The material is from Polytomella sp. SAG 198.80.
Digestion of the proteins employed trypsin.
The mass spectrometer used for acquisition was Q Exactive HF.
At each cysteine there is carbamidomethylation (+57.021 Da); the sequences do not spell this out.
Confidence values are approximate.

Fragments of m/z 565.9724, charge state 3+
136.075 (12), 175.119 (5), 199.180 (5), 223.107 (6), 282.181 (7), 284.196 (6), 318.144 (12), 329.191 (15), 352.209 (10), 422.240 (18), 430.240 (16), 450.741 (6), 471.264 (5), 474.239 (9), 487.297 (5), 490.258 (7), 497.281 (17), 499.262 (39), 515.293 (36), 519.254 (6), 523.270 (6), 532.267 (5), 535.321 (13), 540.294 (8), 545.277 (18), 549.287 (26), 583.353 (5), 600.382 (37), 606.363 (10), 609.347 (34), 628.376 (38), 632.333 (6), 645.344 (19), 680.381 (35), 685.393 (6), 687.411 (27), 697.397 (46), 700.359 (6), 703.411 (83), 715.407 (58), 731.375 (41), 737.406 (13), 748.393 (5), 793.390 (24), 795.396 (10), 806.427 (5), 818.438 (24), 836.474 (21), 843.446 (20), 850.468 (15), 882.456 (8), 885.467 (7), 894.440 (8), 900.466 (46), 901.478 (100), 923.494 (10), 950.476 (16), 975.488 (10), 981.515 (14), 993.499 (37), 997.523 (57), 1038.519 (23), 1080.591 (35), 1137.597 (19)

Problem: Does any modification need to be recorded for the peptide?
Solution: Negative.

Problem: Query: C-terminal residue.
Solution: Lysine (K)

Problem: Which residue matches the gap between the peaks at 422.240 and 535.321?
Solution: Difference 113.081, in line with leucine or isoleucine (L/I) (residue mass 113.084).

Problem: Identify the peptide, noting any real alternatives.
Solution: RVTGTLSYDPALFQK (99%)

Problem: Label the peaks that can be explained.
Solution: imm(Y) = 136.08, PAL internal = 282.18, y6 2+ = 352.21, y3 = 422.24, a5 = 487.30, b5-H2O = 497.28, b5 = 515.29, y4 = 535.32, a6 = 600.38, y5 = 606.36, b6 = 628.38, a7 = 687.41, b7-H2O = 697.40, y6 = 703.41, b7 = 715.41, y7 = 818.44, b9-H2O = 975.49, b9 = 993.50

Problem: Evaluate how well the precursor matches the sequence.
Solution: From the calculated m/z, 565.9737, an error of -2.2 ppm follows.